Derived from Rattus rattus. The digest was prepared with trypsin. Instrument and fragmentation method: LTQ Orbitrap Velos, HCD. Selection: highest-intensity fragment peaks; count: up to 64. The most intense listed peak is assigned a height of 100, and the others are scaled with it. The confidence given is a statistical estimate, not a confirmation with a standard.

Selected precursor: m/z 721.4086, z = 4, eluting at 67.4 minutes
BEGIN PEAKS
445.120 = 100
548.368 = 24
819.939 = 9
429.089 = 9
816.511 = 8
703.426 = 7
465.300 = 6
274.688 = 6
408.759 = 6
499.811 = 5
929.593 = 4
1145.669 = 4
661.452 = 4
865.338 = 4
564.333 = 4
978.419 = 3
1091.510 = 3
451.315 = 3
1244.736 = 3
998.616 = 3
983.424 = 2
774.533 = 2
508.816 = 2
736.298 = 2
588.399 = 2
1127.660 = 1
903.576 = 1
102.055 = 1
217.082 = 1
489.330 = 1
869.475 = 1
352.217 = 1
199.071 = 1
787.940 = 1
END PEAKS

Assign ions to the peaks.
mz,ion
451.315,y1 +K(+304.21)
548.368,y2 +P
274.688,y2++
661.452,y3 +L
774.533,y4 +I
903.576,y5 +E
819.939,y11++
869.475,y12++ +V
489.330,b2 +(+304.21)-AL
588.399,b3 +V
703.426,b4 +D
816.511,b5 +I
929.593,b6 +L
1145.669,b8 +SE
1244.736,b9 +V
787.940,y11-CH4SO++
998.616,b7-H2O
1127.660,b8-H2O
736.298,internal PESM(+15.99)FQ
102.055,E immonium

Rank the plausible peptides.
(+304.21)-ALVDILSEVPESM(+15.99)FQEILPK(+304.21) (99%)